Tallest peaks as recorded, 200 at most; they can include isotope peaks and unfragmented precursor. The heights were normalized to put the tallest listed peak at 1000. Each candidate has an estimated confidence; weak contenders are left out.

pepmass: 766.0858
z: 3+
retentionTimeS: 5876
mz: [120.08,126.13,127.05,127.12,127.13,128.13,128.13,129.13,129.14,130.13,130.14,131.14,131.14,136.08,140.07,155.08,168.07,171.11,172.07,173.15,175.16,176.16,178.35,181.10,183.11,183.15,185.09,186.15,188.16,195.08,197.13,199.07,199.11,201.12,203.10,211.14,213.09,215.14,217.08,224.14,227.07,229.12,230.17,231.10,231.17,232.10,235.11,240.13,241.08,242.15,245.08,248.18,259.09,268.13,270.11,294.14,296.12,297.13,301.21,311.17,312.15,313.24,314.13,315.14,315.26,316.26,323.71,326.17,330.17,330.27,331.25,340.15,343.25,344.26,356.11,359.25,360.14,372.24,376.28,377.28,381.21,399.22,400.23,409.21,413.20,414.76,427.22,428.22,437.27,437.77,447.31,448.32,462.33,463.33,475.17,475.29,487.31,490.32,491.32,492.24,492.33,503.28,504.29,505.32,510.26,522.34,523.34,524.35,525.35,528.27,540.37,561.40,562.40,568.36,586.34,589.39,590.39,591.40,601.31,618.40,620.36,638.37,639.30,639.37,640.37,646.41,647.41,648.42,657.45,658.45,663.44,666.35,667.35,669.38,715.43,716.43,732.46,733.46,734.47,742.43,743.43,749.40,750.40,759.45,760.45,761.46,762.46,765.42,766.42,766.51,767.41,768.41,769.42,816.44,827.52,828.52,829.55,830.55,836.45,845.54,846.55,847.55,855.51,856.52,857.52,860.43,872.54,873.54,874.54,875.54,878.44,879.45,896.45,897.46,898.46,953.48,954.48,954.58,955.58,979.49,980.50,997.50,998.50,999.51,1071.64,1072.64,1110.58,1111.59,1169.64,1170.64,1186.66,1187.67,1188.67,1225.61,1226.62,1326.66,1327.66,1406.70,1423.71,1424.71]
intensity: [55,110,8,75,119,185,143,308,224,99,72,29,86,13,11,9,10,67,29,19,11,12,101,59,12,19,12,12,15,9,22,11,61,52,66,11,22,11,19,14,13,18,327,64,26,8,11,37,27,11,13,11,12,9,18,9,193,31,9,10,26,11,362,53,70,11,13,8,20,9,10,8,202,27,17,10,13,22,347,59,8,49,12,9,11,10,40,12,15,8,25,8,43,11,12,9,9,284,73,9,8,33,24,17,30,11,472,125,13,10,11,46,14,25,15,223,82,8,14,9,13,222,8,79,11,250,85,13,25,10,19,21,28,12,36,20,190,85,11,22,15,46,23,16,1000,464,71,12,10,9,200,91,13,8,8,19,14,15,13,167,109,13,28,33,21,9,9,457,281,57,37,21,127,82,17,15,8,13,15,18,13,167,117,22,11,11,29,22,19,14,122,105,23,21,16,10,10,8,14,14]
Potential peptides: {"[TMT6plex]-LFVGNLPTDITEEDFK[TMT6plex]": 0.99}
Mods: a TMT 6/10/11-plex tag on the N-terminus and a TMT 6/10/11-plex tag on K16
Chemical formula: C100[13C]8H168N20[15N]2O32
Theoretical neutral mass: 2295.2404 Da
Precursor mass error: -2.1 ppm
Intensity explained: 86%
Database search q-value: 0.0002
Precursor neutral mass: 2295.236 Da
Annotation: [(376.28, "y1"), (523.34, "y2"), (638.37, "y3"), (896.45, "y5"), (997.50, "y6"), (1110.58, "y7"), (1225.61, "y8"), (1326.66, "y9"), (1423.71, "y10"), (343.25, "b1"), (490.32, "b2"), (589.39, "b3"), (646.41, "b4"), (760.45, "b5"), (873.54, "b6"), (1071.64, "b8"), (1186.66, "b9"), (359.25, "y1-NH3"), (620.36, "y3-H2O"), (749.40, "y4-H2O"), (878.44, "y5-H2O"), (979.49, "y6-H2O"), (856.52, "b6-NH3"), (1169.64, "b9-NH3"), (315.26, "a1"), (462.33, "a2"), (561.40, "a3"), (732.46, "a5"), (845.54, "a6"), (171.11, "PT-CO internal"), (172.07, "GN internal"), (181.10, "PT-H2O internal"), (183.15, "LP-CO internal"), (197.13, "IT-H2O internal"), (199.07, "TD-H2O internal"), (199.11, "PT internal"), (201.12, "DI-CO internal"), (203.10, "TE-CO internal"), (211.14, "LP internal"), (213.09, "TE-H2O internal"), (215.14, "IT internal"), (217.08, "TD internal"), (227.07, "ED-H2O internal"), (229.12, "DI internal"), (231.10, "TE internal"), (241.08, "EE-H2O internal"), (245.08, "ED internal"), (259.09, "EE internal"), (296.12, "PTD-H2O internal"), (312.15, "TDI-H2O internal"), (314.13, "PTD internal"), (330.17, "TDI internal"), (360.14, "TEE internal"), (427.22, "LPTD internal"), (475.17, "TEED internal"), (528.27, "PTDIT internal"), (120.08, "F immonium"), (230.17, "intact tag"), (126.13, "tag reporter"), (127.12, "tag reporter"), (127.13, "tag reporter"), (128.13, "tag reporter"), (128.13, "tag reporter"), (129.13, "tag reporter"), (129.14, "tag reporter"), (130.13, "tag reporter"), (130.14, "tag reporter"), (131.14, "tag reporter"), (131.14, "tag reporter"), (231.17, "intact tag isotope"), (232.10, "TE internal isotope"), (297.13, "PTD-H2O internal isotope"), (315.14, "PTD internal isotope"), (316.26, "a1 isotope"), (344.26, "b1 isotope"), (377.28, "y1 isotope"), (428.22, "LPTD internal isotope"), (463.33, "a2 isotope"), (491.32, "b2 isotope"), (492.33, "b2 2nd isotope"), (524.35, "y2 isotope"), (525.35, "y2 2nd isotope"), (562.40, "a3 isotope"), (590.39, "b3 isotope"), (591.40, "b3 2nd isotope"), (639.37, "y3 isotope"), (640.37, "y3 2nd isotope"), (647.41, "b4 isotope"), (648.42, "b4 2nd isotope"), (733.46, "a5 isotope"), (734.47, "a5 2nd isotope"), (750.40, "y4-H2O isotope"), (761.46, "b5 isotope"), (762.46, "b5 2nd isotope"), (846.55, "a6 isotope"), (847.55, "a6 2nd isotope"), (857.52, "b6-NH3 isotope"), (874.54, "b6 isotope"), (875.54, "b6 2nd isotope"), (879.45, "y5-H2O isotope"), (897.46, "y5 isotope"), (898.46, "y5 2nd isotope"), (980.50, "y6-H2O isotope"), (998.50, "y6 isotope"), (999.51, "y6 2nd isotope"), (1072.64, "b8 isotope"), (1111.59, "y7 isotope"), (1170.64, "b9-NH3 isotope"), (1187.67, "b9 isotope"), (1188.67, "b9 2nd isotope"), (1226.62, "y8 isotope"), (1327.66, "y9 isotope"), (1424.71, "y10 isotope")]

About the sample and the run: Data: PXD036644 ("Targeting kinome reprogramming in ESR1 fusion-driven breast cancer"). Organisms in this study: Homo sapiens and Mus musculus. Sample details: material: patient-derived xenograft tumor; clinical group: ER-positive breast cancer; fraction: 05. The protease here was trypsin. Peptides were fragmented with HCD and the spectra were recorded on LTQ Orbitrap.